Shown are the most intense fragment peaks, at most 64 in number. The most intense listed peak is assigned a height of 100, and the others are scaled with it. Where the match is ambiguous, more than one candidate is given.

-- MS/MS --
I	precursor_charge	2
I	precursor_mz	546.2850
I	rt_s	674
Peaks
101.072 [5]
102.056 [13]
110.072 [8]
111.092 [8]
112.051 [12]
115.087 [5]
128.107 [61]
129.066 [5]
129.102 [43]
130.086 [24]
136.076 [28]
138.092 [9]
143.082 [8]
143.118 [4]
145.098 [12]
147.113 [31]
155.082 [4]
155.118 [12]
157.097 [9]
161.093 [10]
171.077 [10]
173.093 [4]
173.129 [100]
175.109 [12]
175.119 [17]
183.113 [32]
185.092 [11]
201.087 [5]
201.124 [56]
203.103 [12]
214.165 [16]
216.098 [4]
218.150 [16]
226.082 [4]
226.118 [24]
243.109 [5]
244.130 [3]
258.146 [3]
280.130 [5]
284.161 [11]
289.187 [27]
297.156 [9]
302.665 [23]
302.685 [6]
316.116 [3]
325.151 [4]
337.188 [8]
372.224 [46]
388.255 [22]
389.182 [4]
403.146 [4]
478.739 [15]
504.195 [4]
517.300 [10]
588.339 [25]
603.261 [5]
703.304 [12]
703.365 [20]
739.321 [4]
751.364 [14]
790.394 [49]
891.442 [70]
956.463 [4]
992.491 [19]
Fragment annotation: 102.056 immonium E, 115.087 int. AA-CO, 129.102 y1-H2O, 130.086 y1-NH3, 143.082 int. AA, 147.113 y1, 173.093 int. AE-CO, 173.129 a2, 175.109 int. TT-CO, 183.113 b2-H2O, 185.092 int. TT-H2O, 201.087 int. AE, 201.124 b2, 203.103 int. TT, 218.150 y2, 284.161 b3-H2O, 289.187 y3, 316.116 int. DAE, 388.255 y4, 403.146 int. SDAE, 517.300 y5, 588.339 y6, 703.365 y7, 790.394 y8, 891.442 y9, 992.491 y10
Interpretation: VTTSDAEVAAK, probability 99%
Mods: none
Precursor error: +4.4 ppm
Explained intensity: 59%
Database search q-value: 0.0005
Neutral mass: 1090.555 Da
Order taken from the database: none

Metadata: Recorded for this sample: organism: mouse gut metagenome; material: faeces. Protease for the digest: trypsin. How were the spectra acquired? On Q Exactive HF, using HCD.